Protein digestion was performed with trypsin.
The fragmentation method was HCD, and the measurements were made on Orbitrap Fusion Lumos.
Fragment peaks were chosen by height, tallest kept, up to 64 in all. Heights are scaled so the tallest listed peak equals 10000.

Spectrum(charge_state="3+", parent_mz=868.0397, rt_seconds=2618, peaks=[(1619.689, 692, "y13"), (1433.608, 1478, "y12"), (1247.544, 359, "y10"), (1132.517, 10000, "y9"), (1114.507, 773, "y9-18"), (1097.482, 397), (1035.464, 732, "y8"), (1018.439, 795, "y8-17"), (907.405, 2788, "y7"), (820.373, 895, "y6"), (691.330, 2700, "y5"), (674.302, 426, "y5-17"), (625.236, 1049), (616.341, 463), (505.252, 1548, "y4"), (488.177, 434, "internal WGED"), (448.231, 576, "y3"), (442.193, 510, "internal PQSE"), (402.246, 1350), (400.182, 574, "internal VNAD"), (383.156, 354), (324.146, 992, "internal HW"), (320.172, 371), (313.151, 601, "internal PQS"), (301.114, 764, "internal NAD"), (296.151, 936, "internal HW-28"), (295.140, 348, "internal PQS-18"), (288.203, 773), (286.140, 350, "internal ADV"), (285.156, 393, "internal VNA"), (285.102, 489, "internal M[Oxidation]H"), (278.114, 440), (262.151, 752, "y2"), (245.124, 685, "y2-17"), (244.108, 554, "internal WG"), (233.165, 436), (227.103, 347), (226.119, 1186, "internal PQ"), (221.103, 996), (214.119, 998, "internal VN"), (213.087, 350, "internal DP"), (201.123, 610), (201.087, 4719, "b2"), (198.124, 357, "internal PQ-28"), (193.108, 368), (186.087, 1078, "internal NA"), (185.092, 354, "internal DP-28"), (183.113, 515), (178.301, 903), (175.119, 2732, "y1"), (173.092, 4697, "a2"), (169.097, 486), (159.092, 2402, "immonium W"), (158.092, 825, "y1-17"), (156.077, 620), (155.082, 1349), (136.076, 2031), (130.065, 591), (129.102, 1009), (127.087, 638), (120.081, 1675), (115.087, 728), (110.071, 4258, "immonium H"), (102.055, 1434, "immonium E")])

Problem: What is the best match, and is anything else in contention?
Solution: AEVNADVM[Oxidation]HWGEDPQSEWGWSR
Probability correct: 0.99

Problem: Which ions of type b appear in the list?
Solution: b2.

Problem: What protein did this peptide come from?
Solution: protein-glutamine gamma-glutamyltransferase (O3P69_015979, A0AAW0T978), residues 445 to 466.

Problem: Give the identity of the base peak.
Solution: The m/z 1132.517 peak is y9, meaning the last 9 residues (PQSEWGWSR), charge 1+.

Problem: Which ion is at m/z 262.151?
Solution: The ion y2 gives the peak at m/z 262.151; it corresponds to the last 2 residues (SR), charge 1+.